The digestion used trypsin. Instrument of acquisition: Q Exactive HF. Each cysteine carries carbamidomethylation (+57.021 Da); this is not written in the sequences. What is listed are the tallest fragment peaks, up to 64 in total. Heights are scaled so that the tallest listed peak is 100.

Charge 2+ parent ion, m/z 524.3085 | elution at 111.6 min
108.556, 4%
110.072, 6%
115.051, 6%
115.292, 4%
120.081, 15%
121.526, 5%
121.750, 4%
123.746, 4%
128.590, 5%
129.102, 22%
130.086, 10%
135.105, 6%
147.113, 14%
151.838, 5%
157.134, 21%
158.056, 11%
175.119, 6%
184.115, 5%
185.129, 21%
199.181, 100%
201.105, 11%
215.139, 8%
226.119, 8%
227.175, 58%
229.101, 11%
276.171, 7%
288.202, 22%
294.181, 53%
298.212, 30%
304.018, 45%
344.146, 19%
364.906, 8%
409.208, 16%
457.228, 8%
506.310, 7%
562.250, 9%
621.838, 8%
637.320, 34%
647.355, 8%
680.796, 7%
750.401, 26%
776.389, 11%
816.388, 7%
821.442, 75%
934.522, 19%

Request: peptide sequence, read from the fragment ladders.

The precursor, m/z 524.3085 with charge state 2+, has neutral mass 1046.602 Da.

y series read C-terminus first; origin at water plus a proton (19.018):
y1 147.113: +128.095 = K
y2 294.181: +147.068 = F
y3 409.208: +115.027 = D
y5 637.320: +228.112 = perhaps D + L/I, or E + V, or M + P (order unknown)
y6 750.401: +113.081 = L/I
y7 821.442: +71.041 = A
y8 934.522: +113.080 = L/I
The last y ion falls 113.09 short of MH+, which corresponds to L/I

Start at 1.007 (a proton) and follow the b series from the N-terminus:
b2 227.175: +226.168 = possibly L/I + L/I
b3 298.212: +71.037 = A

The steps fix LLAL<228.112>DFK, where a mass stands for residues that they leave open. L is written for L/I.

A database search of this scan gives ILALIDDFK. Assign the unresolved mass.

ID weighs 228.111, for the gap of 228.112.
Peptide mass: 1046.601 Da (calculated).

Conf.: 99%
Assignments:
m/z 199.18: a2
m/z 821.44: y7
m/z 227.18: b2
m/z 294.18: y2
m/z 637.32: y5
m/z 298.21: b3
m/z 750.40: y6
m/z 129.10: y1-18
m/z 157.13: LA-28 internal
m/z 185.13: LA internal
m/z 934.52: y8
m/z 344.15: IDD internal
m/z 409.21: y3
m/z 120.08: Imm-F
m/z 147.11: y1
m/z 130.09: y1-17
m/z 457.23: LIDD internal
m/z 276.17: y2-18